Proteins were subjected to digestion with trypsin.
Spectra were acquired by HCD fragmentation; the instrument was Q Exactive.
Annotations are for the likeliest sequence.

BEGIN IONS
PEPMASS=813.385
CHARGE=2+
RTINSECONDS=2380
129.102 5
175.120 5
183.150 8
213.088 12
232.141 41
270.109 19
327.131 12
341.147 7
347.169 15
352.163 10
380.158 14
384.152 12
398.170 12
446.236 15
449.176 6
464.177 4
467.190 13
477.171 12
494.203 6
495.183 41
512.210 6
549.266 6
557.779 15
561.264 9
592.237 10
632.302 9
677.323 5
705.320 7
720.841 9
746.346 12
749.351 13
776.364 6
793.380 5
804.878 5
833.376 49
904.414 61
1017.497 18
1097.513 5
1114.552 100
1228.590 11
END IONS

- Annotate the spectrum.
  175.120: y1
232.141: y2
347.169: y3
446.236: y4
561.264: y5
632.302: y6
746.346: y7
833.376: y8
904.414: y9
1017.497: y10
1114.552: y11
557.779: y11++
1228.590: y12
720.841: y14++
749.351: y15++
398.170: b5
512.210: b6
793.380: b9
549.266: y11-NH3++
380.158: b5-H2O
494.203: b6-H2O
495.183: b6-NH3
592.237: b7-NH3
705.320: b8-NH3
776.364: b9-NH3
213.088: int(PD)
270.109: int(GPD)
327.131: int(PDN)
341.147: int(AGPD)
384.152: int(GPDN)

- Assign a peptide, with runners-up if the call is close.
    GAGPDNPIASNADVN[Deamidated]GR (0.99)

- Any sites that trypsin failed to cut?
  No site was missed.

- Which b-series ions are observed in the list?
  b5, b6 and b9.